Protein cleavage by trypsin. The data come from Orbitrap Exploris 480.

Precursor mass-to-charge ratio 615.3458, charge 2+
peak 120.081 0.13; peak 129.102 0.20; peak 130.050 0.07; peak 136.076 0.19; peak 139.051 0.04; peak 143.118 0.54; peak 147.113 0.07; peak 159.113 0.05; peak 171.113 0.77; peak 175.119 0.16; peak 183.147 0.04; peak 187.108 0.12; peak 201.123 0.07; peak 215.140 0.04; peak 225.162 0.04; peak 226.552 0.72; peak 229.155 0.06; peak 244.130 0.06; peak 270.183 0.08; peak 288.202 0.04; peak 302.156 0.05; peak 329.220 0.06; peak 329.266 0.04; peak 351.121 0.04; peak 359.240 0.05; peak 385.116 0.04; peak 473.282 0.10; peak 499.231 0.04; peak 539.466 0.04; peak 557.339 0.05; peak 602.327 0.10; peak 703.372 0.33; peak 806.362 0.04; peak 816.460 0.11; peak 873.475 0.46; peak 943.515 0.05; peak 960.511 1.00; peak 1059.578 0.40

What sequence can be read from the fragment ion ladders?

Since the precursor at m/z 615.3458 has charge 2+, its neutral mass is 1228.677 Da.

y series, reading in from the C-terminus, initial value water plus a proton (19.018):
y1 175.119: +156.101 = R
y2 288.202: +113.083 = L/I
y3 359.240: +71.038 = A
y4 473.282: +114.042 = N
y5 602.327: +129.045 = E
y6 703.372: +101.045 = T
y7 816.460: +113.088 = L/I
y8 873.475: +57.015 = G
y9 960.511: +87.036 = S
y10 1059.578: +99.067 = V
Delta mass, final y ion to intact peptide (MH+): 170.11 = possibly A + V, or G + L/I (order not shown)

Here is the b series, read from the N-terminus and starting from a proton (1.007):
b2 171.113: +170.106 = possibly A + V, or G + L/I (order not shown)
b3 270.183: +99.070 = V

Combined: [170.106]VSGLTENALR. These steps give only the mass of each gap. L = Leu or Ile.

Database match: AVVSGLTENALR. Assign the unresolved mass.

AV weighs 170.106, for the gap of 170.106.
Calculated mass 1228.678 Da; observed 1228.677 Da.

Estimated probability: 0.99
Matched peaks:
m/z 175.12: y1
m/z 288.20: y2
m/z 359.24: y3
m/z 473.28: y4
m/z 602.33: y5
m/z 703.37: y6
m/z 816.46: y7
m/z 873.48: y8
m/z 960.51: y9
m/z 1059.58: y10
m/z 171.11: b2
m/z 270.18: b3
m/z 143.12: a2
m/z 159.11: VS-CO internal
m/z 187.11: VS internal
m/z 215.14: LT internal
m/z 244.13: VSG internal